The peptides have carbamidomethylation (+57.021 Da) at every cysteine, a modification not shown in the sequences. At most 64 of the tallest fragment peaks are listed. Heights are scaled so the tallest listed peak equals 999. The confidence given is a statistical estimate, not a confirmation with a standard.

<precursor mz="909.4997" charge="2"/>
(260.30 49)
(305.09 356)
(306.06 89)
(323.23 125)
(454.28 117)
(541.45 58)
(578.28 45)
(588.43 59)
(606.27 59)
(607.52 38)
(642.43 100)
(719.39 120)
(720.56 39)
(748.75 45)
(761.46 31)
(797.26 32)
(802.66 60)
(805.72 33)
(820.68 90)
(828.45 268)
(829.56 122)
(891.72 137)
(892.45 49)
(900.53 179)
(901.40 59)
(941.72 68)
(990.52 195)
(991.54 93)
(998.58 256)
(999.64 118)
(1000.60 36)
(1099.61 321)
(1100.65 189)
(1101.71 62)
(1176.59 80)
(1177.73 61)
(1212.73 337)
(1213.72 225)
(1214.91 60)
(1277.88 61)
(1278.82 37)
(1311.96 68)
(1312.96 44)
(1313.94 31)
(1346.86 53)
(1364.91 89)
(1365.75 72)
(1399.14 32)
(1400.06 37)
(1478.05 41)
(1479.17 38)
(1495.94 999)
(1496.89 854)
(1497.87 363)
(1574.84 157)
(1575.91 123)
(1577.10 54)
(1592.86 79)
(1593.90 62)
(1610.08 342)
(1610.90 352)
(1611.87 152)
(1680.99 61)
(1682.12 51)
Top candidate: HANPSVLTGIWTSPLPK (firm, 99%)
Share of listed intensity explained: 75%; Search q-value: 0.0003; From protein: Peptide/nickel transport system substrate-binding protein (HNR31_003217, A0A7W0C114); Residues: 203-219; Species: Thermaerobacillus caldiproteolyticus; Precursor neutral mass: 1816.985 Da; Stretches of unproven order: P4-V6, G9-I10, T12-S13, P14-L15, P16-K17
Fragment annotation: 1495.94 -> y14 | 1496.89 -> y14 isotope | 305.09 -> b3-H2O | 1610.90 -> y15 isotope | 1610.08 -> y15 | 1212.73 -> y11 | 1099.61 -> y10 | 828.45 -> y7 | 998.58 -> y9 | 1213.72 -> y11 isotope | 990.52 -> b10 | 1100.65 -> y10 isotope | 900.53 -> p-H2O^2 | 1574.84 -> b15 | 323.23 -> b3 | 1575.91 -> b15 isotope | 829.56 -> y7 isotope | 719.39 -> b7 | 999.64 -> y9 isotope | 454.28 -> y4 | 642.43 -> y6 | 991.54 -> b10 isotope | 1176.59 -> b11 | 1592.86 -> y15-NH3 | 1593.90 -> y15-NH3 isotope | 1177.73 -> b11 isotope | 1680.99 -> y16 | 606.27 -> b6 | 588.43 -> b6-H2O | 1682.12 -> y16 isotope | 578.28 -> a6 | 720.56 -> b7 isotope

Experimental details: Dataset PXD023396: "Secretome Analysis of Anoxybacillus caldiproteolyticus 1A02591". Material from Thermaerobacillus caldiproteolyticus was analysed. Sample conditions: strain: 1A02591; material: culture supernatant (secretome); medium: casein medium (0.3% casein, 0.2% yeast extract, artificial seawater, pH 7.5); time: 12 h growth at 55°C; extract: TCA/acetone precipitated proteins, trypsin digest; genome: JAEILW000000000. The sample was digested using trypsin. For these measurements the instrument was LTQ Orbitrap Elite and fragmentation was done by CID. Low-resolution MS/MS; allow 0.5 m/z on fragment masses.